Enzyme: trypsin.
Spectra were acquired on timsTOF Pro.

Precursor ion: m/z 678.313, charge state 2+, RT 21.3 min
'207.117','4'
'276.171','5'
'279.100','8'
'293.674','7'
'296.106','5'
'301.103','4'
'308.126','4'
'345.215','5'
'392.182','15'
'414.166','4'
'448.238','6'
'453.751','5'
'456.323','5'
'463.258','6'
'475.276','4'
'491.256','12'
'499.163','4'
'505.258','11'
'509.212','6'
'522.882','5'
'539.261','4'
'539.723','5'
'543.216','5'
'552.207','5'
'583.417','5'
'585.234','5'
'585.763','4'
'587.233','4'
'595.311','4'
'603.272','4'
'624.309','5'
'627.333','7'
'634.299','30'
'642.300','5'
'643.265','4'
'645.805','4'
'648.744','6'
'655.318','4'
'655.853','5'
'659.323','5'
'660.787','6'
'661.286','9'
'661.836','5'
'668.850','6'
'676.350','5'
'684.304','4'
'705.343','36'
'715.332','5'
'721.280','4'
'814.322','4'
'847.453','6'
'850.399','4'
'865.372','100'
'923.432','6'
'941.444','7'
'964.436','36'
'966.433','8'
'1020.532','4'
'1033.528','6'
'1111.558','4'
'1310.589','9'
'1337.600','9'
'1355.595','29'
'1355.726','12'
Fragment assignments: y7 (865.37), y6 (705.34), y8 (964.44), y5 (634.30), b3 (392.18), b4 (491.26), y4 (505.26), b2 (279.10), y3 (448.24), a4 (463.26), y9++ (539.26)
Leading candidate: YDLVC[Carbamidomethyl]AEGLC[Carbamidomethyl]R
Confidence: 99%
Other candidates: none close
Theoretical neutral mass: 1354.6010 Da
Matched intensity: 46%
Cleavages seen: 7 of 10
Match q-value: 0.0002
Source protein: Phenylalanine--tRNA ligase beta subunit (PBANKA_0942900, A0A509AMA9)
Position in protein: 56-66
Protein's organism: Plasmodium berghei
Measured neutral mass: 1354.611 Da